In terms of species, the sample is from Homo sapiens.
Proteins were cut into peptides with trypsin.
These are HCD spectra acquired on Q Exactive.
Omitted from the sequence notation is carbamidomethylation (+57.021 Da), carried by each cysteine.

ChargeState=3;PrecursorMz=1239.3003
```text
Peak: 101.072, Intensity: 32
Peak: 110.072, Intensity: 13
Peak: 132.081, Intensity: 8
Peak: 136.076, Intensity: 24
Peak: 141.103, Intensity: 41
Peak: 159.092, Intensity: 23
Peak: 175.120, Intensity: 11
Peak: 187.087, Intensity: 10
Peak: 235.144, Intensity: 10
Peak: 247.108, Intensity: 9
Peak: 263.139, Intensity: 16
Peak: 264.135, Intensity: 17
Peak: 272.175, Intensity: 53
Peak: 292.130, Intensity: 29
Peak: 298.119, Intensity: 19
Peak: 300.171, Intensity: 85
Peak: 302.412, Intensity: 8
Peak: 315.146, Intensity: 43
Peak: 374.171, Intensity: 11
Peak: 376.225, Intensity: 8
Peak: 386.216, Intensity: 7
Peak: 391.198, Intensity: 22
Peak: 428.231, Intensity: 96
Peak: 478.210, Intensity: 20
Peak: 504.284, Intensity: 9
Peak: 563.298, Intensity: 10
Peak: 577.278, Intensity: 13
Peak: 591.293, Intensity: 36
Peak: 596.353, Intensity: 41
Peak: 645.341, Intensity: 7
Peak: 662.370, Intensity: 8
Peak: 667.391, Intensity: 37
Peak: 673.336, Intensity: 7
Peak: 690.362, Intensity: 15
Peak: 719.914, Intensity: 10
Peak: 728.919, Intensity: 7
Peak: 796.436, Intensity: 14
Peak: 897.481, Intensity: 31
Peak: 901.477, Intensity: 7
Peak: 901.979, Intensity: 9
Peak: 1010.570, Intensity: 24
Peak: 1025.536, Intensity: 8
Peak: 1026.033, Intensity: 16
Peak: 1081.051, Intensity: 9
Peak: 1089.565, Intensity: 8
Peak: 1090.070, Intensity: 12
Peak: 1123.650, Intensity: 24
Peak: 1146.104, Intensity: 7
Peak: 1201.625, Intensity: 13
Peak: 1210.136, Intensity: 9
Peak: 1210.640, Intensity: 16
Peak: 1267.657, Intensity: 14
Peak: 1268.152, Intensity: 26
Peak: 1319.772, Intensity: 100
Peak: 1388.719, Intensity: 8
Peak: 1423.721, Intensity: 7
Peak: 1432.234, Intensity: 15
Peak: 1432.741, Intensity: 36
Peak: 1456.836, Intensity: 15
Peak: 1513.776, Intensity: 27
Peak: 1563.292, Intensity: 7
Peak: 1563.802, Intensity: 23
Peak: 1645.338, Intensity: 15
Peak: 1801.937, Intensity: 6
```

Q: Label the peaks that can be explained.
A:
ion	m/z
y1	175.12
y2	272.18
y3	386.22
y5	596.35
y6	667.39
y7	796.44
y8	897.48
y9	1010.57
y10	1123.65
y12	1319.77
y13	1456.84
y13^2	728.92
y16	1801.94
y16^2	901.48
y18^2	1025.54
y19^2	1089.57
y20^2	1146.10
y21^2	1210.14
y22^2	1267.66
y23^2	1388.72
y24^2	1432.23
y25^2	1513.78
y26^2	1563.29
b2	300.17
b3	428.23
b4	591.29
b5	690.36
y13-H2O^2	719.91
y19-NH3^2	1081.05
y21-NH3^2	1201.63
y24-NH3^2	1423.72
b5-NH3	673.34
a4	563.30
a5	662.37
int YV-CO	235.14
int YV	263.14
int QY-CO	264.14
int QY	292.13
int WQ	315.15
int QYV	391.20
int WQY	478.21
int WQYV	577.28
Q immonium	101.07
H immonium	110.07
Y immonium	136.08
W immonium	159.09
y16^2 iso1	901.98
y18^2 iso1	1026.03
y19^2 iso1	1090.07
y21^2 iso1	1210.64
y22^2 iso1	1268.15
y24^2 iso1	1432.74
y26^2 iso1	1563.80

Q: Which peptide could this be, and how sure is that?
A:
1. IWQYVYSK(gg)DQLQTFSEEHPVLLTEAPLNPR (confidence 99%)

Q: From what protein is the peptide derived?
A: Alpha-centractin (ACTR1A, P61163), residues 89 to 118.

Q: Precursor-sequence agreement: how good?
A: The theoretical m/z is 1239.2967, which gives an error of +2.9 ppm.

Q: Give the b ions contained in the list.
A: b2, b3, b4 and b5.